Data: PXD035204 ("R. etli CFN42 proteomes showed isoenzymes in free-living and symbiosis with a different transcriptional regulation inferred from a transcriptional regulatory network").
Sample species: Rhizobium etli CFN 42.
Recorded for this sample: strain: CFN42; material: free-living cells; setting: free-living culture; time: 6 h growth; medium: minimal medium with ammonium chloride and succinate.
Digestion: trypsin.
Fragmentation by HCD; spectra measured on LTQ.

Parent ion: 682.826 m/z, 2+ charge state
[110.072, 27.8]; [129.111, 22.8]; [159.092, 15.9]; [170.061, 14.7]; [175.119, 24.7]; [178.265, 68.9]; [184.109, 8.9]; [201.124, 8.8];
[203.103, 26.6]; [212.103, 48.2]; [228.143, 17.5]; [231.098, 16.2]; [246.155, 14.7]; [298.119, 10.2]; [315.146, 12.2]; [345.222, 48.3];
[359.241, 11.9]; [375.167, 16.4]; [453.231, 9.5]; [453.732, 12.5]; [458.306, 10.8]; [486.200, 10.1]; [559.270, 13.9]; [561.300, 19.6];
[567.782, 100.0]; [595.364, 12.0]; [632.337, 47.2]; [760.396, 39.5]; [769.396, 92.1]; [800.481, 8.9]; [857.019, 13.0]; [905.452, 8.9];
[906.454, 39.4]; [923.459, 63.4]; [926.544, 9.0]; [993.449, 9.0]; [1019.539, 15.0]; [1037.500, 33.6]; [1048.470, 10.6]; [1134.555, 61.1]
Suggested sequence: TEPNYQASDLAR - 99%
Modified residues: none
Elemental formula: C57H89N17O22
Monoisotopic mass: 1363.6368 Da
Explained intensity: 54%
Observed mass: 1363.637 Da
Peak identities:
175.119 → y1+
184.109 → internal-PN-CO
203.103 → a2+
212.103 → internal-PN
231.098 → b2+
246.155 → y2+
359.241 → y3+
375.167 → internal-PNY
453.231 → y8-H2O++
559.270 → y10-NH3++
561.300 → y5+
567.782 → y10++
632.337 → y6+
760.396 → y7+
905.452 → y8-H2O+
923.459 → y8+
1037.500 → y9+
1134.555 → y10+